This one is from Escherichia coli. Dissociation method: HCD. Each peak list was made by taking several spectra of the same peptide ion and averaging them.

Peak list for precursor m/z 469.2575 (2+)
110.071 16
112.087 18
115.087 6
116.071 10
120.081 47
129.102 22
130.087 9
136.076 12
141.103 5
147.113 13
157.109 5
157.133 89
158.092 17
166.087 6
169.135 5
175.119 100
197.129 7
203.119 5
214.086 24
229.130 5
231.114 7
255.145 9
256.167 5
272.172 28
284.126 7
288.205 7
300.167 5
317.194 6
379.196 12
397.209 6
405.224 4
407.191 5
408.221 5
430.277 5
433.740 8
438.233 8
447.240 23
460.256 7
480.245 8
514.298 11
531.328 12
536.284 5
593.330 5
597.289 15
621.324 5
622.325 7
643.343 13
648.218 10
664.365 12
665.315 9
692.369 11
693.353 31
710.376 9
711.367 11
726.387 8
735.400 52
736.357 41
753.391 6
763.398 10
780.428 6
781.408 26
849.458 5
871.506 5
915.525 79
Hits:
* AIAETLAAR and a sodium ion in place of a proton (+21.982 Da), position not fixed by the fragments 99%
Source protein: 3-oxoacyl-[acyl-carrier-protein] reductase FabG (fabG, P0AEK2)
Ions assigned: 112.087 imm(R-NH3); 157.109 y1-H2O; 157.133 a2; 158.092 y1-NH3; 175.119 y1; 229.130 y2-NH3; 256.167 b3; 300.167 y3-NH3; 317.194 y3; 379.196 a4; 407.191 b4; 430.277 y4; 433.740 y8++; 460.256 p-H2O++; 514.298 y5-NH3; 531.328 y5; 593.330 a6; 621.324 b6; 664.365 a7; 665.315 y6-NH3; 692.369 b7; 735.400 a8; 736.357 y7-NH3; 753.391 y7; 763.398 b8; 849.458 y8-NH3